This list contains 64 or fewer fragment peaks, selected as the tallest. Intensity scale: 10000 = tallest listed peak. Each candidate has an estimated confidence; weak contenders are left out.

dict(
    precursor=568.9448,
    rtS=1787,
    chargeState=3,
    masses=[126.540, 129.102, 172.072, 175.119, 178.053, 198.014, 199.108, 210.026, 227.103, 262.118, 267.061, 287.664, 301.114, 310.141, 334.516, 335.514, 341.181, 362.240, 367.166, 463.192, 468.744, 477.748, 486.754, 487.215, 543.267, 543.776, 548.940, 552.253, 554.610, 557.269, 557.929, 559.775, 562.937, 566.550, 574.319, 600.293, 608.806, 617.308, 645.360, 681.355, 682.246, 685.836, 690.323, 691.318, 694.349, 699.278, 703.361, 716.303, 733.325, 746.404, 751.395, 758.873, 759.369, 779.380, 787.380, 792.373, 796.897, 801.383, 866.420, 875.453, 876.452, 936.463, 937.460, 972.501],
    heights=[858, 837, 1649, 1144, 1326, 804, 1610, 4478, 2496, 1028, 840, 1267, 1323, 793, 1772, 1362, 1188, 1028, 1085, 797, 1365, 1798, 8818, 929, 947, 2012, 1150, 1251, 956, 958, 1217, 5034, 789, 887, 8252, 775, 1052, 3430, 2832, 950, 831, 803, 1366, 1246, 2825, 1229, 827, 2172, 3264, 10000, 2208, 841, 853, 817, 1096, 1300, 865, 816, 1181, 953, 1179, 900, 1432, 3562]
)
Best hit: NGEK[Carbamyl]FNPETAPDKSK
Confidence: low, 50%
Next best: [Carbamyl]-NGEKFNPETAPDKSK (very low, 25%)
Measured neutral mass: 1703.813 Da
Matched peaks (best match):
- y1-H2O, 129.102
- b2, 172.072
- internal PE-CO, 199.108
- internal PE, 227.103
- internal FN, 262.118
- y5++, 287.664
- b3, 301.114
- internal PDK, 341.181
- y3, 362.240
- b6++, 367.166
- y9-H2O++, 477.748
- y9++, 486.754
- y10++, 543.776
- prec-H2O+++, 562.937
- y5, 574.319
- y11++, 617.308
- y6, 645.360
- y12-NH3++, 694.349
- b6-NH3, 716.303
- b6, 733.325
- y7, 746.404
- y13-NH3++, 758.873
- y13-NH3++ M+1, 759.369
- y14-NH3++, 787.380
- y8, 875.453
- y9, 972.501

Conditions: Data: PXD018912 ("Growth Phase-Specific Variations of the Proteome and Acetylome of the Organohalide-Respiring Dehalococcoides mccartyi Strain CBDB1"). Species of origin: Dehalococcoides mccartyi CBDB1. Sample conditions: strain: CBDB1; material: cells; medium: carbonate-buffered synthetic medium with acetate, hydrogen and 1,2,3-trichlorobenzene. Protein digestion was performed with trypsin.